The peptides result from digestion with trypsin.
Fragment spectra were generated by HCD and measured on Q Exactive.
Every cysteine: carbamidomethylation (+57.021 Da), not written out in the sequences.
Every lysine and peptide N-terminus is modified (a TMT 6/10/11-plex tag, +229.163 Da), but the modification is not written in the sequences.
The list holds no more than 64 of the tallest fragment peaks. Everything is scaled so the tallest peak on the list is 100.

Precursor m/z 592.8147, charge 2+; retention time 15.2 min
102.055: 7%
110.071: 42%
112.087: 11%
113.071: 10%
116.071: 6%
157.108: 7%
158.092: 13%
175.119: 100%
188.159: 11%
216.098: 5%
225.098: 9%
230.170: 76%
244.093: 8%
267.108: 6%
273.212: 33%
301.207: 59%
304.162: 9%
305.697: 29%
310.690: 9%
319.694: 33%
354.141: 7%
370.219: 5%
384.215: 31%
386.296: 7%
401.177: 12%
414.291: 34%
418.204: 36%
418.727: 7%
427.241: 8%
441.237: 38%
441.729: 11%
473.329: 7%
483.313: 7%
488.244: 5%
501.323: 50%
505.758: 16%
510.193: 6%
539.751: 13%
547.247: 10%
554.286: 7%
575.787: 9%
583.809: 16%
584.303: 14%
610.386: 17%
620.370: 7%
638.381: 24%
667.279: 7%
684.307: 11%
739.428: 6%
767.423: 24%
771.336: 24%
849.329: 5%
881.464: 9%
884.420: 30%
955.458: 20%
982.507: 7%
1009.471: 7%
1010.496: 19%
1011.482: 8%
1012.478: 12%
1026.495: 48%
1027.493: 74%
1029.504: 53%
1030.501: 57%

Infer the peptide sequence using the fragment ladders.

The precursor appears at m/z 592.8147 with charge 2+; its neutral mass is 1183.615 Da.

y series, read from the C-terminus, starting from water plus a proton (19.018):
y1 175.119: +156.101 = R
y2 304.162: +129.043 = E
y3 418.204: +114.042 = N
y4 547.247: +129.043 = E
y5 684.307: +137.060 = H
y6 771.336: +87.029 = S
y7 884.420: +113.084 = L/I
Last y ion to whole peptide (MH+): 300.20 = A with the terminal +229.16

b ladder, read from the N-terminal end, beginning with a proton (1.007):
b1 301.207: +300.200 = A with the terminal +229.16
b2 414.291: +113.084 = L/I
b3 501.323: +87.032 = S
b4 638.381: +137.058 = H
b5 767.423: +129.042 = E
b6 881.464: +114.041 = N
Subtracting water and the last b ion from MH+: 285.15 = a gap consistent with E + R, or V + W

The matching sequence is ALSHENER, which has a calculated mass of 1183.615 Da. The masses do not tell L from I, so that choice is not read from the ladders.

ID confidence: confident
Marked peaks:
175.119 → y1+
304.162 → y2+
418.204 → y3+
547.247 → y4+
684.307 → y5+
771.336 → y6+
884.420 → y7+
301.207 → b1+
414.291 → b2+
501.323 → b3+
638.381 → b4+
319.694 → b4++
767.423 → b5+
384.215 → b5++
881.464 → b6+
441.237 → b6++
505.758 → b7++
157.108 → y1-H2O+
158.092 → y1-NH3+
401.177 → y3-NH3+
667.279 → y5-NH3+
483.313 → b3-H2O+
620.370 → b4-H2O+
310.690 → b4-H2O++
273.212 → a1+
386.296 → a2+
473.329 → a3+
610.386 → a4+
739.428 → a5+
583.809 → prec-H2O++
584.303 → prec-NH3++
216.098 → internal-EN-CO
225.098 → internal-SH
244.093 → internal-EN
267.108 → internal-HE
354.141 → internal-SHE
510.193 → internal-HENE
102.055 → imm. E
110.071 → imm. H
112.087 → imm. R-NH3
230.170 → whole tag